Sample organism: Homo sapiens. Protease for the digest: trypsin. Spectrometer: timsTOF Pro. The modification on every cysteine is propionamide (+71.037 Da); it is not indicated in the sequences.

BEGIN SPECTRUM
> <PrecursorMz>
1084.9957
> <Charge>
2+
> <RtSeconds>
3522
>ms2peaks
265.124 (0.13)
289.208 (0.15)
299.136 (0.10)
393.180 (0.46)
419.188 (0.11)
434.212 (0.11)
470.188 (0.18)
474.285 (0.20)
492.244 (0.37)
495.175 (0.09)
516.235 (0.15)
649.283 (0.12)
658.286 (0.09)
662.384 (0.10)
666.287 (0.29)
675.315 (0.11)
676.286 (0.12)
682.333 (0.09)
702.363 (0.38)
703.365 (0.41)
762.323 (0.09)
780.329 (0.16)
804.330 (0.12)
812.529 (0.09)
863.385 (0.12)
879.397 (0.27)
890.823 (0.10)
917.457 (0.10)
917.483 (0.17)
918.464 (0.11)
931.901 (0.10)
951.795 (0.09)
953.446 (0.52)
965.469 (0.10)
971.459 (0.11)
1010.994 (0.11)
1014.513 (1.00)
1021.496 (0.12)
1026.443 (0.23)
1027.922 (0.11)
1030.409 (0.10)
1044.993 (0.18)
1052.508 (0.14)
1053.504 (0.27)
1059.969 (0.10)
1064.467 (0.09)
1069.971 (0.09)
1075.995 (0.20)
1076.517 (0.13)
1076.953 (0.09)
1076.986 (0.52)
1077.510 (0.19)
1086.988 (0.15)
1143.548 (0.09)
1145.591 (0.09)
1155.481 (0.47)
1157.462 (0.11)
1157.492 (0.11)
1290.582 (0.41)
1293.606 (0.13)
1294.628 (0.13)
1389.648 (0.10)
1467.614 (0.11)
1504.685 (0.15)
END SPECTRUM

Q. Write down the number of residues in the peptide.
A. It contains 17 residues.

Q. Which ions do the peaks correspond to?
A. y3+ +WLR 474.29; y5+ +NN 702.36; y7+ +SQ 917.46; y8+ +P 1014.51; y9+ +E 1143.55; y10+ +M(+15.99) 1290.58; y11+ +V 1389.65; b4+ 492.24; b5+ +C 666.29; b6+ +N 780.33; b7+ +V 879.40; b8+ +M(+15.99) 1026.44; b9+ +E 1155.48; b12+ +PSQ 1467.61; b6-H2O+ 762.32; precursor-H2O++ 1076.00; y7+ M+1 918.46

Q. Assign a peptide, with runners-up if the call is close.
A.
  TYQVCNVM(+15.99)EPSQNNWLR	99%

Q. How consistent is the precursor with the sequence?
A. Computed m/z 1084.9962, giving -0.5 ppm error.